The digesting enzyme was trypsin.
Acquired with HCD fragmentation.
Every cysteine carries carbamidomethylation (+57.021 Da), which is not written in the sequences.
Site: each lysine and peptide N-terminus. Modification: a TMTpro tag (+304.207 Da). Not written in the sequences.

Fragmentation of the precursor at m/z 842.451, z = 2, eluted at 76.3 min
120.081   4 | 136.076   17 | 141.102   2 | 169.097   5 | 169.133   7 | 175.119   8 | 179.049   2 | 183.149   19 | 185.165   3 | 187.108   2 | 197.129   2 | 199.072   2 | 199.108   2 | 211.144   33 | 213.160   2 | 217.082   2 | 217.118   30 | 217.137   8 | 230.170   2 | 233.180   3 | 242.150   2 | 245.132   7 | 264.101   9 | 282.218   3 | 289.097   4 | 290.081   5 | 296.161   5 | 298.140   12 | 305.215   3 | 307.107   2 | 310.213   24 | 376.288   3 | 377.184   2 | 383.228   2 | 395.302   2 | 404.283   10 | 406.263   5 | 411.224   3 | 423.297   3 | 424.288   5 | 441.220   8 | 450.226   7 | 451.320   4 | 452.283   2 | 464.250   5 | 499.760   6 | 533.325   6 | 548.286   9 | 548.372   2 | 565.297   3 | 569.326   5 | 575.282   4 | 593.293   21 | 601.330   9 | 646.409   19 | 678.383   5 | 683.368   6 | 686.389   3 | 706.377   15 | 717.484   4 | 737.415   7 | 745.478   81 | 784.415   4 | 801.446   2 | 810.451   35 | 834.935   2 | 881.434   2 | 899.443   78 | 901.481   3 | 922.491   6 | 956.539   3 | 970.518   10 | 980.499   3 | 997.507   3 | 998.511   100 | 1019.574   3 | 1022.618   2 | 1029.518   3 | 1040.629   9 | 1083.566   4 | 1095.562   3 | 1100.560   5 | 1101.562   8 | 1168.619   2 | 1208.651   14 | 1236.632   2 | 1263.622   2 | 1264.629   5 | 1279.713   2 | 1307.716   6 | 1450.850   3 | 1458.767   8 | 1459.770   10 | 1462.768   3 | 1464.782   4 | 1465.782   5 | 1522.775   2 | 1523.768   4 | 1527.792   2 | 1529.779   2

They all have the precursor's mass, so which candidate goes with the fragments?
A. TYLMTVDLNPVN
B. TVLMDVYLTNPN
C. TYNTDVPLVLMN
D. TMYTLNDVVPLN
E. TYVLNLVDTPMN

C.

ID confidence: very strong, 99%
Labelled peaks: 264.101 y2 | 377.184 y3 | 686.389 y6 | 406.263 b1 | 569.326 b2 | 683.368 b3 | 784.415 b4 | 899.443 b5 | 998.511 b6 | 1095.562 b7 | 1208.651 b8 | 1307.716 b9 | 881.434 b5-18 | 980.499 b6-18 | 970.518 a6 | 1279.713 a9 | 310.213 internal-VPL | 423.297 internal-PLVL | 136.076 immonium Y | 305.215 cleaved tag